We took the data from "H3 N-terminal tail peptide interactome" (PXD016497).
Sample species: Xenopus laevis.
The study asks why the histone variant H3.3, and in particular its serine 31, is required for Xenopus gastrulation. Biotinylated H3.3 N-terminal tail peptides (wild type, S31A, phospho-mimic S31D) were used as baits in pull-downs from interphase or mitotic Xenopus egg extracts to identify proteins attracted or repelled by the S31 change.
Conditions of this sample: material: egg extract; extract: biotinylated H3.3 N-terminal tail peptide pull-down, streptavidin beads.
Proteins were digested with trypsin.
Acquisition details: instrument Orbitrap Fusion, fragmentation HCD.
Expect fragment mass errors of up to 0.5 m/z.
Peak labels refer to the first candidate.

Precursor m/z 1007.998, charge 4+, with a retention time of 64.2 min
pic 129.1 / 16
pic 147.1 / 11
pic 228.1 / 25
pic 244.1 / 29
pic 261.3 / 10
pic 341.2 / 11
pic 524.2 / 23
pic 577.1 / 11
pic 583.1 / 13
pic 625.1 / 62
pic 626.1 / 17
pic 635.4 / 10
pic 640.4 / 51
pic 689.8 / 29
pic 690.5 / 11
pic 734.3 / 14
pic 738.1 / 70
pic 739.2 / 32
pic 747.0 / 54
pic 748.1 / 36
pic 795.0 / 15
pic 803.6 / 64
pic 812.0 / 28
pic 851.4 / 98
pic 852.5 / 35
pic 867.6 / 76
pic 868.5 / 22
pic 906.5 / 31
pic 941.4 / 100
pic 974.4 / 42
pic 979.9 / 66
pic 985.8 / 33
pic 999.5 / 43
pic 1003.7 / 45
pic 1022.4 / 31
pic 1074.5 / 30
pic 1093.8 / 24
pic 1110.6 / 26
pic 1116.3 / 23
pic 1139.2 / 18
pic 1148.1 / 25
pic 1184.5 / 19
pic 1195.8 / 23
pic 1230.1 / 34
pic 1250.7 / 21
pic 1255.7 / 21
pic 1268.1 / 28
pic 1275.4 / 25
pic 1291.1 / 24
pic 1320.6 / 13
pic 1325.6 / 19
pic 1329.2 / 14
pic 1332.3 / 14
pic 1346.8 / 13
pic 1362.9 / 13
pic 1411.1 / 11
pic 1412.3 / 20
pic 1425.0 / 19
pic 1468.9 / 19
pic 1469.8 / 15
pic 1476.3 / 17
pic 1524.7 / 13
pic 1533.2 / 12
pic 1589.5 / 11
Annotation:
b2: 129.1
b3: 228.1
b4: 341.2
y4: 524.2
b11^2+: 583.1
y5: 625.1
y5 M+1: 626.1
b12^2+: 640.4
b13^2+: 689.8
y6: 738.1
y6 M+1: 739.2
b14^2+: 747.0
b15^2+: 803.6
y7: 851.4
y7 M+1: 852.5
b16^2+: 867.6
b17^2+ or b25^3+: 941.4
b27^3+: 1022.4
y18^2+: 1074.5
y19-H2O^2+: 1139.2
y19^2+: 1148.1
y31^3+: 1230.1
y22^2+: 1325.6
b25^2+: 1411.1
b26^2+: 1468.9
b28^2+: 1589.5
Proposed sequence: GAVISQIRSDHDVNIQFPDKNDENQDQIIITGYER selected as M+1
Match confidence: very likely, 90%
PTMs: none
Chemical formula: C172H271N51O61
Monoisotopic mass: 4026.9671 Da
Share of listed intensity explained: 53%
Neutral mass: 4027.963 Da (M+1 peak)
Order not shown by the fragments: G1-A2, S5-H11, P18-Q25, G32-R35